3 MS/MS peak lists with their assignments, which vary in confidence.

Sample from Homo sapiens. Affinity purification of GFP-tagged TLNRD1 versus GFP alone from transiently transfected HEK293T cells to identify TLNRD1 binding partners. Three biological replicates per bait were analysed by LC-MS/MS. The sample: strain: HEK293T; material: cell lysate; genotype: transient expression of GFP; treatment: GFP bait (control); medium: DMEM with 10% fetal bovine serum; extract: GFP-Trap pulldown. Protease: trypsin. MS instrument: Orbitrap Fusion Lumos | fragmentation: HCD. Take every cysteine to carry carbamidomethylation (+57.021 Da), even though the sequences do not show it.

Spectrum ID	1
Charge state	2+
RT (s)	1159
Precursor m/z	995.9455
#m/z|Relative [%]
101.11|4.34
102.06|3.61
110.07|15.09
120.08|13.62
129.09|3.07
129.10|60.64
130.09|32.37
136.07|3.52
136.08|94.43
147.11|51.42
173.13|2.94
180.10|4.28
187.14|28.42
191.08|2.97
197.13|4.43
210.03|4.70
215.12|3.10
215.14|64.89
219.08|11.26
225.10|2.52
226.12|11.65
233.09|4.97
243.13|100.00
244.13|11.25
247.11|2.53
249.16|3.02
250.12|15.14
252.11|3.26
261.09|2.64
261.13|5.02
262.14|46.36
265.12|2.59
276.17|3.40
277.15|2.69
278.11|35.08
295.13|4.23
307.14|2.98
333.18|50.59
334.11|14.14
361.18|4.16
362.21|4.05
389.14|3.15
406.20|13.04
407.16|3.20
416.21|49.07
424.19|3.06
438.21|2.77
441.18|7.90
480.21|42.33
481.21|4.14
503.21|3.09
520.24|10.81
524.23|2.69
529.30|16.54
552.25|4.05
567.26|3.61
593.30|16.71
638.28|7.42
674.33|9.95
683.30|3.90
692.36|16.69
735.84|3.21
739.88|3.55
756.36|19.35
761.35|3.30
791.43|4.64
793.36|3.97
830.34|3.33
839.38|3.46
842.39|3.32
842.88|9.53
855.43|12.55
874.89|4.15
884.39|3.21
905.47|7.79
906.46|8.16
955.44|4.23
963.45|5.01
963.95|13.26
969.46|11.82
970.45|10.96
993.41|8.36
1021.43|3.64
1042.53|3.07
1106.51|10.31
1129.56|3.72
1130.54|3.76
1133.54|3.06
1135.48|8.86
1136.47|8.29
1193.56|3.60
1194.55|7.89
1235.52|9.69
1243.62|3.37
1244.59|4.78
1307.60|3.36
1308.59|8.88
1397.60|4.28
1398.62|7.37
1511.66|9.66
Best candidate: LEYNYNSHN(+0.98)VYIM(+15.99)ADK [good, 90%]; else LEYNYN(+0.98)SHNVYIM(+15.99)ADK [speculative, 5%]
Protein match: Green fluorescent protein (GFP, P42212); Position in protein: 141-156
Peak assignments, assuming the first: {"K immonium": 101.11, "E immonium": 102.06, "H immonium": 110.07, "y1-H2O": 129.10, "y1-NH3": 130.09, "Y immonium": 136.08, "y1": 147.11, "int(M(+15.99)A-CO)": 191.08, "a2": 215.14, "int(M(+15.99)A)": 219.08, "int(SH)": 225.10, "b2": 243.13, "y2-H2O": 244.13, "int(YI-CO)": 249.16, "int(YN-CO)": 250.12, "int(IM(+15.99))": 261.13, "y2": 262.14, "int(YI)": 277.15, "int(YN)": 278.11, "y3": 333.18, "int(M(+15.99)AD)": 334.11, "int(EYN-H2O)": 389.14, "b3": 406.20, "int(EYN)": 407.16, "y4-CH4SO": 416.21, "int(YIM(+15.99))": 424.19, "int(YNY)": 441.18, "y4": 480.21, "b4-NH3": 503.21, "b4": 520.24, "y5-CH4SO": 529.30, "y5": 593.30, "b5": 683.30, "y6-CH4SO": 692.36, "y6": 756.36, "y13-CH4SO++": 761.35, "y7-CH4SO": 791.43, "y13++": 793.36, "y14-CH4SO++": 842.88, "y7": 855.43, "y14++": 874.89, "b7": 884.39, "y8-CH4SO": 906.46, "prec-CH4SO++": 963.95, "y8": 970.45, "b8": 1021.43, "y10-CH4SO": 1130.54, "b9": 1136.47, "y10": 1194.55, "b10": 1235.52, "y11-CH4SO": 1244.59, "y11": 1308.59, "b11": 1398.62, "b12": 1511.66}

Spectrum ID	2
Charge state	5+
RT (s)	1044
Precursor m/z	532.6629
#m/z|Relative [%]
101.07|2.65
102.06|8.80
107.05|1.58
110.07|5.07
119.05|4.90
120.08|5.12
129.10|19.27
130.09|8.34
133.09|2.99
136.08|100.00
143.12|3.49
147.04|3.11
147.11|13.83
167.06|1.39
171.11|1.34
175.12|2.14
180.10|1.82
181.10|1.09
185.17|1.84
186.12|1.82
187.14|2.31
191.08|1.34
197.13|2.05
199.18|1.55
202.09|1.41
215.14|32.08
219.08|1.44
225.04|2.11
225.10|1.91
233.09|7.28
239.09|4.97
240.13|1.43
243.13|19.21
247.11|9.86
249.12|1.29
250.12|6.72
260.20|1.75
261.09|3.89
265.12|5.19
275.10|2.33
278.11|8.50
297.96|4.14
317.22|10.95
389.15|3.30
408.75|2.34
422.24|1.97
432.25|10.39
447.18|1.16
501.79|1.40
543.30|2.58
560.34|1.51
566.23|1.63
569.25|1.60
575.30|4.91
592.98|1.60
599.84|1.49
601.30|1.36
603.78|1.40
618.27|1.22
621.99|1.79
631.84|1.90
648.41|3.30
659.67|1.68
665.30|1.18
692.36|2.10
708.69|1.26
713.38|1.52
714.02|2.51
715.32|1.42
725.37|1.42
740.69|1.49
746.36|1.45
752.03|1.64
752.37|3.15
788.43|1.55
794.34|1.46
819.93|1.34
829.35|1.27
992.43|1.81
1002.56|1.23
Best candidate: LEYNYNSHNVYIM(+15.99)ADKQKN(+0.98)GIK [firm, 99%]
Protein match: Green fluorescent protein (GFP, P42212); Position in protein: 141-162
Peak assignments: {"Q immonium": 101.07, "E immonium": 102.06, "H immonium": 110.07, "y1-H2O": 129.10, "y1-NH3": 130.09, "Y immonium": 136.08, "int(GI-CO)": 143.12, "y1": 147.11, "int(GI)": 171.11, "a2": 215.14, "int(M(+15.99)A)": 219.08, "int(SH)": 225.10, "b2": 243.13, "int(YN-CO)": 250.12, "y2": 260.20, "int(YN)": 278.11, "y3": 317.22, "y7++": 408.75, "y4": 432.25, "y9++": 501.79, "y10-CH4SO++": 543.30, "y5": 560.34, "y10++": 575.30, "y11-CH4SO++": 599.84, "y11++": 631.84, "y17+++": 659.67, "b5-H2O": 665.30, "y12++": 713.38, "y18+++": 714.02, "y19+++": 752.03, "y19+++ M+1": 752.37, "y14++": 819.93, "y9": 1002.56}

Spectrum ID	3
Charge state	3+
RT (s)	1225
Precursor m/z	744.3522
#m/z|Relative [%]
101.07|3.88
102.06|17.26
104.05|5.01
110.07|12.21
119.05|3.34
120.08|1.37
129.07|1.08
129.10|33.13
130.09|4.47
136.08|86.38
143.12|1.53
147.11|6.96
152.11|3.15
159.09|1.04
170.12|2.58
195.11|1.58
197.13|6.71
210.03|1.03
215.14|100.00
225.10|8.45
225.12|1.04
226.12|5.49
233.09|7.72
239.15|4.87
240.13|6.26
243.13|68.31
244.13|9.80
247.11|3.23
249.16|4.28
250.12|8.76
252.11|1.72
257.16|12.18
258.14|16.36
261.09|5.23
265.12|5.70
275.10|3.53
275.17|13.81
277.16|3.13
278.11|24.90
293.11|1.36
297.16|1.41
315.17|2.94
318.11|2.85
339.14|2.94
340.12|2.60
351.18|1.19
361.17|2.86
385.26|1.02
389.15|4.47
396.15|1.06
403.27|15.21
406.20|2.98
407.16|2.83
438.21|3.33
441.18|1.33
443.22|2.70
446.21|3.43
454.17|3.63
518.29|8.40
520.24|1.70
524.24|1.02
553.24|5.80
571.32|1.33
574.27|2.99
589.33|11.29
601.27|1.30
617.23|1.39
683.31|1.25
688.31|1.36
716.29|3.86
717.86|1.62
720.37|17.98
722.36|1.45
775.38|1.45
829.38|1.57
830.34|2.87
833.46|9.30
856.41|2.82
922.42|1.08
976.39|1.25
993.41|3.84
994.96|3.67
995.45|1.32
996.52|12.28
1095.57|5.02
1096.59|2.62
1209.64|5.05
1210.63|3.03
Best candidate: LEYNYNSHN(+0.98)VYIMADKQK [tentative, 55%]; else LEYNYN(+0.98)SHNVYIMADKQK [tentative, 40%]
Protein match: Green fluorescent protein (GFP, P42212); Position in protein: 141-158
Peak assignments, assuming the first: {"Q immonium": 101.07, "E immonium": 102.06, "M immonium": 104.05, "H immonium": 110.07, "y1-H2O": 129.10, "y1-NH3": 130.09, "Y immonium": 136.08, "y1": 147.11, "a2": 215.14, "int(SH)": 225.10, "b2": 243.13, "int(DK)": 244.13, "int(YI-CO)": 249.16, "int(YN-CO)": 250.12, "y2-H2O": 257.16, "y2-NH3": 258.14, "int(EY-CO)": 265.12, "int(EY-H2O)": 275.10, "y2": 275.17, "int(YI)": 277.16, "int(YN)": 278.11, "int(EY)": 293.11, "int(ADK)": 315.17, "int(MAD)": 318.11, "int(NSH)": 339.14, "int(SHN(+0.98))": 340.12, "y3-H2O": 385.26, "int(EYN-H2O)": 389.15, "y3": 403.27, "b3": 406.20, "int(EYN)": 407.16, "int(YNY)": 441.18, "int(ADKQ)": 443.22, "int(MADK)": 446.21, "int(NSHN(+0.98))": 454.17, "y4": 518.29, "b4": 520.24, "y5-H2O": 571.32, "y5": 589.33, "b5": 683.31, "y12++": 717.86, "y6": 720.37, "y7": 833.46, "y14++": 856.41, "y16++": 994.96, "y8": 996.52, "y9": 1095.57, "y10": 1210.63}